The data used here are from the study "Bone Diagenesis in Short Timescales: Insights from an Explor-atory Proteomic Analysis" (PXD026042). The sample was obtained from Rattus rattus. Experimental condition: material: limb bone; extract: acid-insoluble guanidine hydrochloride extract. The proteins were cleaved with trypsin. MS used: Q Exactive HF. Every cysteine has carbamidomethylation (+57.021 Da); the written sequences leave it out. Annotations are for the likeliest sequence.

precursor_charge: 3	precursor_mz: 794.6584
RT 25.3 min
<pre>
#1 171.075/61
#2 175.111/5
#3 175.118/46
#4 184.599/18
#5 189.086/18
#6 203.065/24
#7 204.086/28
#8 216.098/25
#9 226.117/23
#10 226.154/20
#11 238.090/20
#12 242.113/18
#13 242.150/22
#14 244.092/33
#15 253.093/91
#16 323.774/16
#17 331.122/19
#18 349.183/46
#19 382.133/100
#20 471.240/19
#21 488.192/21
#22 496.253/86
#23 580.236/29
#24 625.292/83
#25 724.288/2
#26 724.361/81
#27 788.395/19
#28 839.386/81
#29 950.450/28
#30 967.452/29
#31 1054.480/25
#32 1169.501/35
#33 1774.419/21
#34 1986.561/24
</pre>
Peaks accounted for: y(1) at 175.118, y(3) at 349.183, y(4) at 496.253, y(5) at 625.292, y(6) at 724.361, y(7) at 839.386, y(8) at 967.452, y(9) at 1054.480, y(10) at 1169.501, b(2) at 253.093, b(3) at 382.133, b(5) at 580.236, internal TS-H2O at 171.075, internal TS at 189.086, internal DS at 203.065, internal SQ at 216.098, internal QD at 244.092, internal QDS at 331.122
What it could be:
1. DHEPTSTQDSDDSQDVEFSSR 0.99
Modified residues: none
Chemical formula: C94H140N28O45
Matched intensity: 75%
Peptide ends: one end was not made by the enzyme
Residues the ladder does not order: D1-H2, P4-T5, S6-D11